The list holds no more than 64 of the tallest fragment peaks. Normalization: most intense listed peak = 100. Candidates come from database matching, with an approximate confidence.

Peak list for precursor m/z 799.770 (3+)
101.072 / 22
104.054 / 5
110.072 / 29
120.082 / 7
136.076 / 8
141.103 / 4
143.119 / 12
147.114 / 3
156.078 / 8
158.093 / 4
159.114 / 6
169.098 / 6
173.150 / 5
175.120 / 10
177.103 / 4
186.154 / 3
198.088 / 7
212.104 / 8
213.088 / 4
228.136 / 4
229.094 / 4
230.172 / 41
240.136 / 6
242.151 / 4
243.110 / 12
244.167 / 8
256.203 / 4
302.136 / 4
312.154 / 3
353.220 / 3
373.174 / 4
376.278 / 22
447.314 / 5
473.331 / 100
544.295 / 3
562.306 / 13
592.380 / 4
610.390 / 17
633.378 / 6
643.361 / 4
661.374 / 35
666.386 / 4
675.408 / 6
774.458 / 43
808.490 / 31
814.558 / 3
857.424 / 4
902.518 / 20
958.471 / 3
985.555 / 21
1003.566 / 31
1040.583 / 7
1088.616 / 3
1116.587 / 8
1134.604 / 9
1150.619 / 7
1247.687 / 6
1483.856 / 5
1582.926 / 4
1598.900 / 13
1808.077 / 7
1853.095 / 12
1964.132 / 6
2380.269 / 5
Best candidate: [+229.1629]-GSTSVLQTMINNNPTHPK[+229.1629] (confident, 99%)
Mods: a TMT 6/10/11-plex tag on the N-terminus and a TMT 6/10/11-plex tag on K18 | Elemental formula: C97[13C]8H175N27[15N]2O32S | Explained intensity: 69% | Bond coverage: 11 of 17 | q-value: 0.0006 | Stretches of unproven order: G1-S4, P14-T15
Ions assigned:
101.072 / 22 "imm. Q"
104.054 / 5 "imm. M"
110.072 / 29 "imm. H"
120.082 / 7 "unknown"
136.076 / 8 "unknown"
141.103 / 4 "unknown"
143.119 / 12 "unknown"
147.114 / 3 "unknown"
156.078 / 8 "unknown"
158.093 / 4 "unknown"
159.114 / 6 "unknown"
169.098 / 6 "unknown"
173.150 / 5 "unknown"
175.120 / 10 "unknown"
177.103 / 4 "unknown"
186.154 / 3 "unknown"
198.088 / 7 "unknown"
212.104 / 8 "int(NP)"
213.088 / 4 "unknown"
228.136 / 4 "int(IN)"
229.094 / 4 "int(NN)"
230.172 / 41 "tag ion"
240.136 / 6 "unknown"
242.151 / 4 "int(LQ)"
243.110 / 12 "unknown"
244.167 / 8 "unknown"
256.203 / 4 "unknown"
302.136 / 4 "unknown"
312.154 / 3 "unknown"
353.220 / 3 "unknown"
373.174 / 4 "unknown"
376.278 / 22 "y1"
447.314 / 5 "unknown"
473.331 / 100 "y2"
544.295 / 3 "b4-H2O"
562.306 / 13 "b4"
592.380 / 4 "y3-H2O"
610.390 / 17 "y3"
633.378 / 6 "a5"
643.361 / 4 "b5-H2O"
661.374 / 35 "b5"
666.386 / 4 "unknown"
675.408 / 6 "unknown"
774.458 / 43 "b6"
808.490 / 31 "y5"
814.558 / 3 "unknown"
857.424 / 4 "unknown"
902.518 / 20 "b7"
958.471 / 3 "unknown"
985.555 / 21 "b8-H2O"
1003.566 / 31 "b8"
1040.583 / 7 "unknown"
1088.616 / 3 "unknown"
1116.587 / 8 "b9-H2O"
1134.604 / 9 "b9"
1150.619 / 7 "y8"
1247.687 / 6 "b10"
1483.856 / 5 "unknown"
1582.926 / 4 "unknown"
1598.900 / 13 "unknown"
1808.077 / 7 "unknown"
1853.095 / 12 "unknown"
1964.132 / 6 "unknown"
2380.269 / 5 "unknown"

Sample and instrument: The biological material was derived from Cupriavidus necator H16. Proteins were digested with trypsin. The spectra were recorded on Q Exactive. Peaks come from MaxQuant's processed lists, in which most multiply charged fragments are given as 1+.